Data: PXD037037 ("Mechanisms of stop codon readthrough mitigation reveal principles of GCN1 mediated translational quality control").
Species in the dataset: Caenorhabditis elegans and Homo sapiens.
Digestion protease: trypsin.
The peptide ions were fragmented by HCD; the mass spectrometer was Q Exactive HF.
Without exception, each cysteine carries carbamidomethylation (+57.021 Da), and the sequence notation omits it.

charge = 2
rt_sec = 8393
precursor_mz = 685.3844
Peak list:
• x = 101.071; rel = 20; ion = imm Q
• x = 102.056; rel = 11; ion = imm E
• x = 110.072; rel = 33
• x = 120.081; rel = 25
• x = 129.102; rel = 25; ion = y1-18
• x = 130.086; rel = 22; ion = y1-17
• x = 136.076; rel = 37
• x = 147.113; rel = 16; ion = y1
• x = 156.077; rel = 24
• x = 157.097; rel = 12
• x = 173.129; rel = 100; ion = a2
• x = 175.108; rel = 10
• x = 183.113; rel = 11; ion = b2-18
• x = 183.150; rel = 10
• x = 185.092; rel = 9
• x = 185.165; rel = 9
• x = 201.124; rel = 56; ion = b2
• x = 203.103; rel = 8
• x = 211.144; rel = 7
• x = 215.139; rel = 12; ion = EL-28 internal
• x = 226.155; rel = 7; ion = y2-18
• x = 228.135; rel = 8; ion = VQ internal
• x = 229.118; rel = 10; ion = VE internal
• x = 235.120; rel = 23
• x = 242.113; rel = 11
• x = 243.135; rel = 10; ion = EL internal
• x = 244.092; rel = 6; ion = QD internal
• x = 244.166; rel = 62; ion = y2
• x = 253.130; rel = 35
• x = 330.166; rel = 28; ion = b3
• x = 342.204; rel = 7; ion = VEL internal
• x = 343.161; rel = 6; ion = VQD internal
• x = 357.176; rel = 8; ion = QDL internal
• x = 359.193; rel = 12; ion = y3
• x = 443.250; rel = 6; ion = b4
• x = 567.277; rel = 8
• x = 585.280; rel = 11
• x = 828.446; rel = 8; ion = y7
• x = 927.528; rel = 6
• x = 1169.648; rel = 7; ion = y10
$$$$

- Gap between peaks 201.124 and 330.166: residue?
  Spacing 129.042 -> glutamate (E), residue mass 129.043.

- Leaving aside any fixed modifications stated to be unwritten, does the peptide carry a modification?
  Nope.

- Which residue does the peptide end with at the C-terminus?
  Residue: lysine (K).

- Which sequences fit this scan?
  TVELVQDLIDPK (0.99)

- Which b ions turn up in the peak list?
  b2, b3 and b4.

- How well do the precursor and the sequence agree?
  The computed m/z is 685.3823; the error is therefore +3.1 ppm.

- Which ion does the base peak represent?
  The annotation at m/z 173.129 is a2, which stands for the first 2 residues (TV), charge 1+, minus CO.

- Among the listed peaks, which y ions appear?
  y1, y2, y3, y7 and y10.